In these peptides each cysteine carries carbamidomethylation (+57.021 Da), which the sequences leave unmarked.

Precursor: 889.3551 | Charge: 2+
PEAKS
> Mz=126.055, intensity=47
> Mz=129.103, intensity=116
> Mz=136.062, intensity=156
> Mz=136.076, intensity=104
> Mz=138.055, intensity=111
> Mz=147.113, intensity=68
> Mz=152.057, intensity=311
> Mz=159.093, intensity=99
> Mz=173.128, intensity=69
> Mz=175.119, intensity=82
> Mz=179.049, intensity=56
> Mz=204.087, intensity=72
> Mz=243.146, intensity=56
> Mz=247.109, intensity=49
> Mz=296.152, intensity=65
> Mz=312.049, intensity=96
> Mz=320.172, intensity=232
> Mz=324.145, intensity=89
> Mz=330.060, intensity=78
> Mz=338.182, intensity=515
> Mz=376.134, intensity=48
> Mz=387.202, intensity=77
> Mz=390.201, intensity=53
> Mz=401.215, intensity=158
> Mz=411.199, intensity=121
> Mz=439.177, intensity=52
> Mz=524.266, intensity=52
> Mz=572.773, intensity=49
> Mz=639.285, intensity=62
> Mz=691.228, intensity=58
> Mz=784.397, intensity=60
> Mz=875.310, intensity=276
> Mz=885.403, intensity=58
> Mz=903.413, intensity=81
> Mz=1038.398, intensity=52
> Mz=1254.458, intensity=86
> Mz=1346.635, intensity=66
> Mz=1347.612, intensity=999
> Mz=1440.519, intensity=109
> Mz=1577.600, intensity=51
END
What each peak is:
179.049: y1+ +C
691.228: y5+
875.310: y7+ +PS
1254.458: y10+ +DTY
1440.519: y11+ +W
1577.600: y12+ +H
338.182: b3+ +SLH
524.266: b4+ +W
639.285: b5+ +D
903.413: b7+ +TY
376.134: y3-H2O+
320.172: b3-H2O+
885.403: b7-H2O+
173.128: a2+
439.177: internal HWD
136.076: immonium Y
159.093: immonium W
Proposed peptides:
  SLHWDTYPSHCNTC (0.99)
Modified residues: only the fixed ones
Explained intensity: 40%
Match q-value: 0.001
From protein: Zymogen granule membrane protein 16 (Zg16, Q8K0C5)
Protein positions: 154-167
Peptide ends: one end was not made by the enzyme

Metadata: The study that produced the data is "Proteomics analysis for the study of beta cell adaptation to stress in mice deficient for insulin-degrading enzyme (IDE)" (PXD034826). The specimen is from Mus musculus. The digest was prepared with trypsin. The spectra were recorded on timsTOF. Processing: isotope clusters collapsed and converted to charge 1; other peaks left as measured.